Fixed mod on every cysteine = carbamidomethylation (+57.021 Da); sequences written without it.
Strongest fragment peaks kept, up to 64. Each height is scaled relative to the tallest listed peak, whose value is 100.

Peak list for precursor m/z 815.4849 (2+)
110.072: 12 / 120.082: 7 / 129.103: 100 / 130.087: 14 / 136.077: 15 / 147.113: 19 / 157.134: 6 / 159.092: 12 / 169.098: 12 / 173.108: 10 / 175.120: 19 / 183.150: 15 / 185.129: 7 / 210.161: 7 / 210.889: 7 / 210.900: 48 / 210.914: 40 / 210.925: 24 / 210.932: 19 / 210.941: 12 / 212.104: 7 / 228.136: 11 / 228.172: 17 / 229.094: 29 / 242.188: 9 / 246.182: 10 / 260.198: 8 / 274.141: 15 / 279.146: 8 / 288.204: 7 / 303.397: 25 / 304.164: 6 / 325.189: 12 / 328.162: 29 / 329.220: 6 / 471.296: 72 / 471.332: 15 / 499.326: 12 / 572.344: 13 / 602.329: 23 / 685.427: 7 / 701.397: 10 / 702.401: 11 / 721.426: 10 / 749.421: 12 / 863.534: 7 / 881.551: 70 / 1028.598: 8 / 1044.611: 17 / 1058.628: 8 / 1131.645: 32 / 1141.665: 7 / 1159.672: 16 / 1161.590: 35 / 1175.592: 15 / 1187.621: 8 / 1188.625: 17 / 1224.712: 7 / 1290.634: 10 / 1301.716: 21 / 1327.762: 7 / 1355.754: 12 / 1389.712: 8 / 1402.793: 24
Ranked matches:
#1 KVTGISYPVLTPNLK (99%)
Mods: none; Calculated monoisotopic mass: 1628.9501 Da; Mass error: +3.1 ppm; Share of listed intensity explained: 48%; Cleavages seen: 10 of 14; Precursor neutral mass: 1628.955 Da
Fragment matches:
110.072: 12 "?" / 120.082: 7 "?" / 129.103: 100 "y1-H2O" / 130.087: 14 "y1-NH3" / 136.077: 15 "imm Y" / 147.113: 19 "y1" / 157.134: 6 "?" / 159.092: 12 "?" / 169.098: 12 "?" / 173.108: 10 "?" / 175.120: 19 "?" / 183.150: 15 "?" / 185.129: 7 "?" / 210.161: 7 "b2-H2O" / 210.889: 7 "?" / 210.900: 48 "?" / 210.914: 40 "?" / 210.925: 24 "?" / 210.932: 19 "?" / 210.941: 12 "?" / 212.104: 7 "?" / 228.136: 11 "?" / 228.172: 17 "b2" / 229.094: 29 "?" / 242.188: 9 "y2-H2O" / 246.182: 10 "?" / 260.198: 8 "y2" / 274.141: 15 "?" / 279.146: 8 "?" / 288.204: 7 "?" / 303.397: 25 "?" / 304.164: 6 "?" / 325.189: 12 "internal-PNL" / 328.162: 29 "?" / 329.220: 6 "b3" / 471.296: 72 "y4" / 471.332: 15 "a5" / 499.326: 12 "b5" / 572.344: 13 "y5" / 602.329: 23 "?" / 685.427: 7 "y6" / 701.397: 10 "?" / 702.401: 11 "?" / 721.426: 10 "a7" / 749.421: 12 "b7" / 863.534: 7 "y8-H2O" / 881.551: 70 "y8" / 1028.598: 8 "?" / 1044.611: 17 "y9" / 1058.628: 8 "b10" / 1131.645: 32 "y10" / 1141.665: 7 "b11-H2O" / 1159.672: 16 "b11" / 1161.590: 35 "?" / 1175.592: 15 "?" / 1187.621: 8 "?" / 1188.625: 17 "?" / 1224.712: 7 "?" / 1290.634: 10 "?" / 1301.716: 21 "?" / 1327.762: 7 "?" / 1355.754: 12 "?" / 1389.712: 8 "?" / 1402.793: 24 "y13"

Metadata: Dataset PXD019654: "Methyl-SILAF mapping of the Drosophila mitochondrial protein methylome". Sample source (organism): Drosophila melanogaster. Proteins were subjected to digestion with trypsin. Fragment ions were generated by HCD.